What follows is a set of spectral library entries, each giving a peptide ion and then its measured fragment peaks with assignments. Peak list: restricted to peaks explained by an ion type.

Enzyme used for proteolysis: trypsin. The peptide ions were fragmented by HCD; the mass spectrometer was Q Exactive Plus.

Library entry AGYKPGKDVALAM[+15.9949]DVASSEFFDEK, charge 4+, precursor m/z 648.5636
256.164; 161 [internal ALA]
258.143; 263 [y2-H2O]
276.154; 257 [y2]
334.102; 194 [internal AM[+15.9949]D]
391.179; 240 [y3]
538.245; 271 [y4]
586.326; 261 [b12^2]
685.311; 506 [y5]
717.354; 999 [b14^2]
802.403; 238 [b16^2]
814.346; 187 [y6]
901.379; 310 [y7]
987.520; 162 [b10]
988.407; 535 [y8]
1041.436; 130 [y9-H2O]
1059.452; 587 [y9]
1100.605; 137 [b11]
P(correct): 0.99

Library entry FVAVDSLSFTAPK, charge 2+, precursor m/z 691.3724
120.080; 999 [immonium F]
129.102; 538 [y1-H2O]
130.086; 161 [y1-NH3]
147.112; 264 [y1]
219.148; 621 [a2]
244.165; 184 [y2]
247.143; 339 [b2]
315.201; 71 [y3]
318.180; 190 [b3]
416.250; 48 [y4]
546.290; 152 [y5-NH3]
650.349; 82 [y6]
850.459; 97 [y8]
965.490; 174 [y9]
1064.561; 93 [y10]
1135.598; 190 [y11]
P(correct): 0.99

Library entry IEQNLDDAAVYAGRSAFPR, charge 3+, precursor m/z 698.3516
215.138; 398 [a2]
243.133; 154 [b2]
395.717; 650 [y7^2]
512.768; 91 [y9^2]
562.300; 99 [y10^2]
597.819; 173 [y11^2]
633.337; 509 [y12^2]
690.851; 535 [y13^2]
739.852; 99 [y14-NH3^2]
748.364; 999 [y14^2]
804.905; 380 [y15^2]
853.411; 88 [y16-NH3^2]
861.927; 334 [y16^2]
916.947; 76 [y17-H2O^2]
917.450; 225 [y17-NH3^2]
917.952; 305 [y17-NH3^2 13C]
925.953; 237 [y17^2]
990.473; 92 [y18^2]
1007.500; 106 [y9-NH3]
P(correct): 0.99

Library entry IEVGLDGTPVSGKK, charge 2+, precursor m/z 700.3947
102.055; 110 [immonium E]
129.102; 656 [y1-H2O]
130.086; 172 [y1-NH3]
143.117; 133 [internal GL-CO]
147.112; 338 [y1]
157.096; 59 [internal VG]
171.112; 99 [internal GL]
186.123; 55 [internal GK]
197.128; 77 [internal PV]
201.123; 125 [internal EV-CO]
215.138; 479 [a2]
229.117; 79 [internal EV]
243.133; 999 [b2]
270.181; 75 [internal VGL]
286.138; 104 [internal EVG]
342.200; 67 [b3]
371.227; 74 [a4]
385.208; 61 [internal VGLD]
399.223; 154 [b4]
419.261; 158 [y4]
444.740; 104 [y9^2]
501.286; 71 [y10^2]
529.795; 139 [y11^2]
579.327; 113 [y12^2]
615.379; 362 [y6]
627.331; 59 [b6]
716.426; 55 [y7]
773.452; 349 [y8]
870.457; 90 [y9-H2O]
888.474; 888 [y9]
1001.567; 132 [y10]
1058.580; 428 [y11]
1157.645; 242 [y12]
P(correct): 0.99

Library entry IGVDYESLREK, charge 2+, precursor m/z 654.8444
102.055; 181 [immonium E]
129.102; 999 [y1-H2O]
130.086; 358 [y1-NH3]
136.075; 889 [immonium Y]
143.118; 174 [a2]
147.112; 606 [y1]
157.096; 109 [internal GV]
171.112; 312 [b2]
173.128; 356 [internal SL-CO]
201.122; 224 [internal SL]
217.082; 78 [internal ES]
258.143; 146 [y2-H2O]
272.123; 126 [internal GVD]
276.155; 92 [y2]
385.207; 141 [b4]
432.252; 95 [y3]
462.739; 86 [y7^2]
520.254; 199 [y8^2]
569.787; 82 [y9^2]
598.297; 236 [y10^2]
632.376; 296 [y5]
646.330; 84 [prec-NH3^2]
761.416; 320 [y6]
924.471; 382 [y7]
1039.499; 612 [y8]
1138.559; 116 [y9]
1195.590; 280 [y10]
P(correct): 0.99

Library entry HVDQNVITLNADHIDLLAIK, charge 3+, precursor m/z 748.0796
157.132; 245 [internal LA-CO]
185.127; 240 [internal LA]
187.143; 223 [internal IT-CO]
197.127; 249 [internal IT-H2O]
209.138; 725 [a2]
215.137; 318 [internal IT]
237.133; 590 [b2]
244.091; 173 [internal DQ]
260.195; 268 [y2]
331.232; 194 [y3]
347.166; 245 [b6^2]
352.158; 142 [b3]
358.132; 153 [internal DQN]
445.228; 170 [b8-H2O^2]
454.231; 284 [b8^2]
457.200; 221 [internal VDQN]
461.786; 170 [y8^2]
480.214; 141 [b4]
557.398; 147 [y5]
594.258; 719 [b5]
665.329; 225 [a6]
672.427; 205 [y6]
693.326; 999 [b6]
729.357; 206 [b13^2]
742.395; 136 [prec-NH3^3]
785.904; 130 [b14^2]
806.409; 512 [b7]
843.412; 270 [b15^2]
889.445; 392 [b8-H2O]
899.951; 212 [b16^2]
907.457; 317 [b8]
956.493; 153 [b17^2]
1020.547; 219 [b9]
1037.594; 381 [y9]
1108.630; 263 [y10]
1222.672; 290 [y11]
1436.806; 206 [y13]
P(correct): 0.99